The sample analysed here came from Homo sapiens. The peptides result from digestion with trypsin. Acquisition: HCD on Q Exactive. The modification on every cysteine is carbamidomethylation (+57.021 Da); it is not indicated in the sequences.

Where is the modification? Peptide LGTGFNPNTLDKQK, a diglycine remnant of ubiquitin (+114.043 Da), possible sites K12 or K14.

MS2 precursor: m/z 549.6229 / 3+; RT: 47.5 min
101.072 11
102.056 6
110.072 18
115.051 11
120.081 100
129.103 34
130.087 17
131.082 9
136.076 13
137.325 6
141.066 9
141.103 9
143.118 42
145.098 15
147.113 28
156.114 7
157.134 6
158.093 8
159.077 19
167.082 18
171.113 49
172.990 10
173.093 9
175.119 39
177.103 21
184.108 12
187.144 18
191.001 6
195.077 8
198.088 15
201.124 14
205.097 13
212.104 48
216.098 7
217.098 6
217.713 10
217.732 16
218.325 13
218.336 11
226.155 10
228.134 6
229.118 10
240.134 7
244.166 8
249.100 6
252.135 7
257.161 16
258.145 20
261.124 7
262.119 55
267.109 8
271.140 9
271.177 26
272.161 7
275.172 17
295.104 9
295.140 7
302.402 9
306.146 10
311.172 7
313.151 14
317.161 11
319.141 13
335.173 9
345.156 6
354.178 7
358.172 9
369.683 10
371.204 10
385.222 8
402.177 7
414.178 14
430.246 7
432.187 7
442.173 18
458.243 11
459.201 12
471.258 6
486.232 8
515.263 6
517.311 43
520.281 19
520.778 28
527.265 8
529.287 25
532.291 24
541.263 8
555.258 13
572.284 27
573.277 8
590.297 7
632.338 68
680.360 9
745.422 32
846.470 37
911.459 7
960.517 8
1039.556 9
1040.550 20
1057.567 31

Site: K12. Peptide: LGTGFNPNTLDK(gg)QK. Ion(s) y1 at 147.113 and y2 at 275.172: match for K12, no match for K14.

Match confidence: very high, 99%
Assigned peaks: y1 +K 147.11 | y2 +Q 275.17 | y3 +K(gg) 517.31 | y4 +D 632.34 | y5 +L 745.42 | y6 +T 846.47 | y7 +N 960.52 | y8 +P 1057.57 | y8++ 529.29 | b2 +LG 171.11 | b3 +T 272.16 | b6 +GFN 590.30 | y1-H2O 129.10 | y1-NH3 130.09 | y2-H2O 257.16 | y2-NH3 258.15 | y8-H2O 1039.56 | y8-H2O++ 520.28 | y8-NH3++ 520.78 | b4-H2O 311.17 | b5-H2O 458.24 | b6-H2O 572.28 | a2 143.12 | a3 244.17 | int GT-CO 131.08 | int GT-H2O 141.07 | int GT 159.08 | int GF-CO 177.10 | int NP-CO 184.11 | int NT-H2O 198.09 | int LD-CO 201.12 | int GF 205.10 | int NP 212.10 | int NT 216.10 | int LD 229.12 | int FN 262.12 | int PNT-H2O 295.14 | int TGF 306.15 | int PNT 313.15 | int GFN 319.14 | int DK(gg) 358.17 | int K(gg)Q 371.20 | int LDK(gg) 471.26 | int DK(gg)Q 486.23 | int PNTLD 541.26 | immonium Q 101.07 | immonium F 120.08